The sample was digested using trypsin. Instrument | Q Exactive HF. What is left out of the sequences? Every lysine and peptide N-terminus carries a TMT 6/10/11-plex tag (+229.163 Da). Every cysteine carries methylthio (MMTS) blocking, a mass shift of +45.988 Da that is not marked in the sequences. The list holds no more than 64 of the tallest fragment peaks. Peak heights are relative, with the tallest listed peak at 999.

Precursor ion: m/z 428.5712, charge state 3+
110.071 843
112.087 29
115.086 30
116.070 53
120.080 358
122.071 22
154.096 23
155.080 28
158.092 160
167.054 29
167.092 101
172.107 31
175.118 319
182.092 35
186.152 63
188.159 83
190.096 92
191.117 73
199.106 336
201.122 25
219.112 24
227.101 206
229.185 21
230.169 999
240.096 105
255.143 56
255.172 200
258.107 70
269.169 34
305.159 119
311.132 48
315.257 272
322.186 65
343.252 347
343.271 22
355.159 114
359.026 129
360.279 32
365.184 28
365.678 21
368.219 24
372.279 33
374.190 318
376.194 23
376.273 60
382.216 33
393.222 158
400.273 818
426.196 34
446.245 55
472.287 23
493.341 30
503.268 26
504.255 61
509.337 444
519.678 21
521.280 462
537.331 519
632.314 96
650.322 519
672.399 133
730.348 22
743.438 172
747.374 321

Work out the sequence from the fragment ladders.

In neutral form, the 3+ precursor at m/z 428.5712 has a mass of 1282.692 Da.

y ions: C-terminus first, starting mass water plus a proton (19.018):
y1 175.118: +156.100 = R
y2 322.186: +147.068 = F
y3 393.222: +71.036 = A
y4 521.280: +128.058 = Q
y5 650.322: +129.042 = E
y6 747.374: +97.052 = P
Last y -> MH+ (whole peptide): 536.33 = a gap, not read here

b series, read from the N-terminus, starting from a proton (1.007):
b1 343.252: +342.245 = L/I with the terminal +229.16
b2 400.273: +57.021 = G
b3 537.331: +137.058 = H

With a calculated mass of 1282.699 Da, IGHPEQAFR is the matched peptide. These steps cannot tell L from I.

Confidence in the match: confident
Ion assignments: 110.071 H immonium, 112.087 R-NH3 immonium, 120.080 F immonium, 158.092 y1-NH3, 175.118 y1, 191.117 internal-AF-CO, 199.106 internal-PE-CO, 219.112 internal-AF, 227.101 internal-PE, 230.169 tag ion, 240.096 internal-EQ-H2O, 258.107 internal-EQ, 269.169 b3^2+, 305.159 y2-NH3, 315.257 a1, 322.186 y2, 343.252 b1, 355.159 internal-PEQ, 365.184 y6-H2O^2+, 365.678 y6-NH3^2+, 372.279 a2, 374.190 y6^2+, 376.194 y3-NH3, 382.216 b5^2+, 393.222 y3, 400.273 b2, 426.196 internal-PEQA, 446.245 b6^2+, 503.268 y4-H2O, 504.255 y4-NH3, 509.337 a3, 521.280 y4, 537.331 b3, 632.314 y5-H2O, 650.322 y5, 730.348 y6-NH3, 747.374 y6